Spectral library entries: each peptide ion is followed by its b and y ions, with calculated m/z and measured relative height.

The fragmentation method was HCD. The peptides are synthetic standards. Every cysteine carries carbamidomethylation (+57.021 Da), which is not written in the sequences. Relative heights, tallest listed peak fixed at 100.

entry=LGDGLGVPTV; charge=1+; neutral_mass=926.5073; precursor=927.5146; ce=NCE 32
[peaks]
171.113 13.00 (b2+)
219.134 10.00 (y2+)
286.140 18.99 (b3+)
316.187 100.00 (y3+)
343.161 35.01 (b4+)
415.255 10.00 (y4+)
456.245 8.00 (b5+)
472.277 2.00 (y5+)
513.267 25.00 (b6+)
612.335 37.99 (b7+)
//

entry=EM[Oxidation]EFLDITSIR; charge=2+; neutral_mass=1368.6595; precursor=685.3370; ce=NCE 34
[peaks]
175.119 21.00 (y1+)
277.085 25.00 (b2+)
288.203 4.00 (y2+)
375.235 15.00 (y3+)
406.128 10.00 (b3+)
476.283 37.99 (y4+)
553.196 2.00 (b4+)
589.367 62.99 (y5+)
704.394 100.00 (y6+)
817.478 81.98 (y7+)
964.546 52.98 (y8+)
1093.589 60.99 (y9+)
//

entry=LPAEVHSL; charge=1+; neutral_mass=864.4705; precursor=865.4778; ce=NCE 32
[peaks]
211.144 7.00 (b2+)
282.181 7.00 (b3+)
356.193 100.00 (y3+)
411.224 47.00 (b4+)
455.261 18.01 (y4+)
510.292 35.01 (b5+)
584.304 12.00 (y5+)
647.351 43.99 (b6+)
655.341 8.00 (y6+)
734.383 31.01 (b7+)
752.394 29.00 (y7+)
//

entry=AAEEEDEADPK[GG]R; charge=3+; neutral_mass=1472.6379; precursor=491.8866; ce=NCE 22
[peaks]
143.081 37.01 (b2+)
175.119 3.00 (y1+)
257.658 27.00 (y3++)
272.124 8.00 (b3+)
315.172 8.00 (y4++)
350.690 5.00 (y5++)
401.167 5.00 (b4+)
415.212 3.00 (y6++)
417.257 1.00 (y2+)
472.725 7.00 (y7++)
514.310 54.00 (y3+)
530.209 4.00 (b5+)
537.247 12.00 (y8++)
601.768 31.01 (y9++)
629.337 22.00 (y4+)
645.236 6.00 (b6+)
666.289 100.00 (y10++)
700.374 14.00 (y5+)
701.808 28.00 (y11++)
774.279 12.00 (b7+)
829.416 4.00 (y6+)
845.316 4.00 (b8+)
944.443 6.00 (y7+)
960.343 4.00 (b9+)
1073.486 3.00 (y8+)
//